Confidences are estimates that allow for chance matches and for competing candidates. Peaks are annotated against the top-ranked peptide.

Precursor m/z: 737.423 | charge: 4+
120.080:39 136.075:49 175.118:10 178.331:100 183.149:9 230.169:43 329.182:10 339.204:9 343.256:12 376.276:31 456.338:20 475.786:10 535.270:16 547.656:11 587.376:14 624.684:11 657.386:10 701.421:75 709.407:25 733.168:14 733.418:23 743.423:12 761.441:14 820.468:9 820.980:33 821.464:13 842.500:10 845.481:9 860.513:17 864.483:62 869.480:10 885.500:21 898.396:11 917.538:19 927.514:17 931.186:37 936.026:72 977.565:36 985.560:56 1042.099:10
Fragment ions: 120.080 is F immonium | 136.075 is Y immonium | 175.118 is y1 | 230.169 is intact tag | 343.256 is b1 | 456.338 is b2 | 475.786 is y6^2 | 547.656 is y10^3 | 587.376 is b3 | 701.421 is b4 | 733.168 is prec-17^4 | 733.418 is prec-17^4 M+1 | 820.980 is y10^2 | 864.483 is b5 | 885.500 is y11^2 | 927.514 is y12-17^2 | 936.026 is y12^2 | 977.565 is b6 | 985.560 is y13^2 | 1042.099 is y14^2
Sequence: (tmt)-LIMNYLVTEGFK(tmt)EAAEK(tmt)FR
Match confidence: 0.99
Monoisotopic mass: 2945.6657 Da | Protein match: Glucose-induced degradation protein 8 homolog (GID8, Q9NWU2) | Taxon: Homo sapiens | Precursor neutral mass: 2945.663 Da | Stretches of unproven order: G10-E13, A14-F18

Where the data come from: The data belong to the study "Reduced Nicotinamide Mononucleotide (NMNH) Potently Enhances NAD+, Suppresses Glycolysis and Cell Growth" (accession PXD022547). Source organism: Homo sapiens. Sample details: material: cultured cells. The digest was prepared with trypsin. Recorded with HCD fragmentation (instrument: Orbitrap Fusion Lumos).